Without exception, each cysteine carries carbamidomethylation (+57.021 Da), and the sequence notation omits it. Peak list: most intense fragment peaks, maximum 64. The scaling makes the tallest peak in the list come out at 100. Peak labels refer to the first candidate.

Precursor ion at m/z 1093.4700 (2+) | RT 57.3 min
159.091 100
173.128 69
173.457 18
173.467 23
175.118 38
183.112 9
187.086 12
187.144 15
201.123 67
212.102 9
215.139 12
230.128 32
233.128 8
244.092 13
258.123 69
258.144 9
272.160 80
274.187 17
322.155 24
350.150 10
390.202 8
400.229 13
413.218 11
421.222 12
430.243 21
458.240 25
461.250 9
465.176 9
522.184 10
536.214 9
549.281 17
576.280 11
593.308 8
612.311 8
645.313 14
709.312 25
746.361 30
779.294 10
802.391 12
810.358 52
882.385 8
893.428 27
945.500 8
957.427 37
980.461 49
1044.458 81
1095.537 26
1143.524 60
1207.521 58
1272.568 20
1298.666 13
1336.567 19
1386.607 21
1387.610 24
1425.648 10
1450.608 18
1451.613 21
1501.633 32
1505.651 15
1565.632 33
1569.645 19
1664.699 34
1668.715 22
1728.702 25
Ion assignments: [(159.091, "imm(W)"), (173.128, "a2"), (175.118, "y1"), (183.112, "b2-H2O"), (201.123, "b2"), (230.128, "AW-CO internal"), (244.092, "NE internal"), (258.123, "AW internal"), (272.160, "b3"), (274.187, "y2"), (322.155, "WY-CO internal"), (350.150, "WY internal"), (421.222, "y3"), (430.243, "a4"), (458.240, "b4"), (465.176, "WYD internal"), (522.184, "YDNE internal"), (536.214, "AWYD internal"), (549.281, "y4"), (645.313, "y5-CH4SO"), (709.312, "y5"), (746.361, "y6-CH4SO"), (810.358, "y6"), (893.428, "y7-CH4SO"), (957.427, "y7"), (980.461, "y8-CH4SO"), (1044.458, "y8"), (1143.524, "y9-CH4SO"), (1207.521, "y9"), (1272.568, "y10-CH4SO"), (1336.567, "y10"), (1386.607, "y11-CH4SO"), (1387.610, "y11-CH4SO M+1"), (1450.608, "y11"), (1451.613, "y11 M+1"), (1501.633, "y12-CH4SO"), (1565.632, "y12"), (1664.699, "y13-CH4SO"), (1728.702, "y13")]
Top candidate: TVAWYDNEYSFTCQM(ox)VR, very high
Theoretical neutral mass: 2184.9245 Da; Intensity explained: 80%; Cleavages seen: 15 of 16; Observed mass: 2184.925 Da

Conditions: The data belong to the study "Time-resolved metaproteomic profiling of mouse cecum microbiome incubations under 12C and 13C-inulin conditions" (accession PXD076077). Digestion enzyme: trypsin. The instrument in this experiment was Orbitrap Fusion; ions were fragmented by HCD.